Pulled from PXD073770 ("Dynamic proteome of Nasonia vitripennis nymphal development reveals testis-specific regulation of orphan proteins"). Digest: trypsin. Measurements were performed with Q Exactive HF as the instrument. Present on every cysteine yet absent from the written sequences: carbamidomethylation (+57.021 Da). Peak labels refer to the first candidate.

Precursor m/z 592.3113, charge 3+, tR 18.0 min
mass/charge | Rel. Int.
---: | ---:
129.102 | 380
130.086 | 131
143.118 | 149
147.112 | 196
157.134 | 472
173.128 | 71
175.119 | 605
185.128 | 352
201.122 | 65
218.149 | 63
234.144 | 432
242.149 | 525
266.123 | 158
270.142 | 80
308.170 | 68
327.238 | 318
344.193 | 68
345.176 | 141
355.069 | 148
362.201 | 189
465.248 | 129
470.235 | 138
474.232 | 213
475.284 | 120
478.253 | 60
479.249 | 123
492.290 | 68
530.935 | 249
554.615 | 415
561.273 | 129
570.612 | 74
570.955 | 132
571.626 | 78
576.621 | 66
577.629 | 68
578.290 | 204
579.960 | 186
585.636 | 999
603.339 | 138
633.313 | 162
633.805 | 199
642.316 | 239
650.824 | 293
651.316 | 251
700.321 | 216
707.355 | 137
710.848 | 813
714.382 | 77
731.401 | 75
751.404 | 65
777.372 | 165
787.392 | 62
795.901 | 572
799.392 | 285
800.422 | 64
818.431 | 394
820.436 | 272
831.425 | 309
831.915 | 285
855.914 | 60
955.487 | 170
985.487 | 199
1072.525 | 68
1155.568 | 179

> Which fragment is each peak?
m/z 147.11: y1
m/z 234.14: y2
m/z 362.20: y3
m/z 475.28: y4
m/z 603.34: y5
m/z 731.40: y6
m/z 818.43: y7
m/z 955.49: y8
m/z 478.25: y8^2
m/z 1155.57: y10
m/z 578.29: y10^2
m/z 642.32: y11^2
m/z 710.85: y12^2
m/z 795.90: y14^2
m/z 530.94: y14^3
m/z 831.43: y15^2
m/z 554.62: y15^3
m/z 185.13: b2
m/z 242.15: b3
m/z 492.29: b5
m/z 820.44: b8
m/z 479.25: b9^2
m/z 650.82: b12^2
m/z 707.36: b13^2
m/z 129.10: y1-18
m/z 130.09: y1-17
m/z 344.19: y3-18
m/z 345.18: y3-17
m/z 714.38: y6-17
m/z 800.42: y7-18
m/z 633.31: y11-18^2
m/z 633.81: y11-17^2
m/z 787.39: y14-17^2
m/z 470.24: b9-18^2
m/z 157.13: a2
m/z 266.12: internal-HQ
m/z 308.17: internal-GIH

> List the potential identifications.
1) LAGIHQAEHSQQIQSK, very high, 99%